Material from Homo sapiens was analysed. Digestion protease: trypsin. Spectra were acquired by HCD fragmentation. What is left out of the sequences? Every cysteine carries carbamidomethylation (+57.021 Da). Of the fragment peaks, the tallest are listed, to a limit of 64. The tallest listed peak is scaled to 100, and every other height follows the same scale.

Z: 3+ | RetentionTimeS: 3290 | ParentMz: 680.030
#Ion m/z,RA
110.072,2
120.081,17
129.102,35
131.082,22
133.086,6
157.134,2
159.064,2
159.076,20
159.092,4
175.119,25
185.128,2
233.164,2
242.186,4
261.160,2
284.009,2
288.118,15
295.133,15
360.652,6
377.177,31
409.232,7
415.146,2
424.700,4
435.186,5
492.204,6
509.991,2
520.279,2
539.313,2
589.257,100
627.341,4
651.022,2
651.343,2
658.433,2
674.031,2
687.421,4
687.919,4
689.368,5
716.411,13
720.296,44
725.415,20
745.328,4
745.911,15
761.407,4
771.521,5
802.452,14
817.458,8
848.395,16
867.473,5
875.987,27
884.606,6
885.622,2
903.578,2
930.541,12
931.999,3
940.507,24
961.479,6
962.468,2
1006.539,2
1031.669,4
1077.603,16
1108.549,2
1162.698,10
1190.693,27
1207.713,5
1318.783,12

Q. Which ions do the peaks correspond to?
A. y5 589.257, y6 720.296, y3 377.177, b10 1190.693, y14^2 875.987, y1 175.119, y15^2 940.507, a2 131.082, b2 159.076, b12^2 725.415, immonium F 120.081, y7 848.395, b9 1077.603, y12^2 745.911, b3 288.118, y5^2 295.133, y13^2 802.452, b12-18^2 716.411, b11 1318.783, b8 930.541, a10 1162.698, b7 817.458, b7^2 409.232, y4 492.204, y8 961.479, y6^2 360.652, b4 435.186, y11^2 689.368, y14-17^2 867.473, internal-LK 242.186, y7^2 424.700, y15^3 627.341, y15-17^2 931.999, internal-FL 261.160, y9 1108.549, internal-FL-28 233.164, y16^3 651.022, internal-PDSD 415.146, b9^2 539.313, prec-18^3 674.031

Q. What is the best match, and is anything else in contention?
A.
* SAEFLLRIFLKMPDSDR: very high, 99%